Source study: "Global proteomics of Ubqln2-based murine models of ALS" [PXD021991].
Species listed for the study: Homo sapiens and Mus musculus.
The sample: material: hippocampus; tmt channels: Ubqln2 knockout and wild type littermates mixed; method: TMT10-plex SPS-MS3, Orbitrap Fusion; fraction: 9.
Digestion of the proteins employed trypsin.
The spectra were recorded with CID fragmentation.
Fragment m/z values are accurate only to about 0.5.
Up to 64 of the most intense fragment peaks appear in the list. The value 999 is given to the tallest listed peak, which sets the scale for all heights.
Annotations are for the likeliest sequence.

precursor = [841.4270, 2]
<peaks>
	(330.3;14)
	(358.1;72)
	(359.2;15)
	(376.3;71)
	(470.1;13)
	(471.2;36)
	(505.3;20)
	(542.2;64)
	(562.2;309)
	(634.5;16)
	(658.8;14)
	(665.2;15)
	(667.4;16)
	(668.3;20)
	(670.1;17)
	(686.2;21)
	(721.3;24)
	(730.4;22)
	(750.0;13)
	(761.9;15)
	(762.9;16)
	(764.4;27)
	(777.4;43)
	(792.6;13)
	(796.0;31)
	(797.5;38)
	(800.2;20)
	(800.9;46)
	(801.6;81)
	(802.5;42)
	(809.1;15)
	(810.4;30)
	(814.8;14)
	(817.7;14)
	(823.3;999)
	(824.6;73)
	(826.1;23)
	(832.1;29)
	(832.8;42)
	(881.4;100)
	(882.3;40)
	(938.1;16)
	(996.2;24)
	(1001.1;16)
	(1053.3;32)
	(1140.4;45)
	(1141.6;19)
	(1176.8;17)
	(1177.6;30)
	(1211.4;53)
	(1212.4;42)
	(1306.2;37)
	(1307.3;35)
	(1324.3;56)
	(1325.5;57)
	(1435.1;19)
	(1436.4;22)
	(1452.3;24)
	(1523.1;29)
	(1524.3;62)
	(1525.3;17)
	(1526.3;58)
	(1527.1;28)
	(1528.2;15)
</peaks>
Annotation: 376.3 [y1+ +K[+229.1629]] | 505.3 [y2+ +E] | 721.3 [y4+ +SE] | 881.4 [y5+ +C[+57.0215]] | 996.2 [y6+ +N[+0.9840]] | 1053.3 [y7+ +G] | 1140.4 [y8+ +S] | 1211.4 [y9+ +A] | 471.2 [b2+ +[+229.1629]-QL] | 542.2 [b3+ +A] | 686.2 [b5+ +SG] | 801.6 [b6+ +N[+0.9840]] | 1177.6 [b9+ +C[+57.0215]SE] | 562.2 [y8-H2O++] | 802.5 [b6+ isotope] | 882.3 [y5+ isotope] | 1212.4 [y9+ isotope]
Peptide: [+229.1629]-QLASGN[+0.9840]C[+57.0215]SEEK[+229.1629]
P(correct): 99%
Not ruled out: none in contention
Error: +0.0 ppm | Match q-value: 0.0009 | Protein match: RING finger protein 214 (Rnf214, Q8BFU3) | Taxon: Mus musculus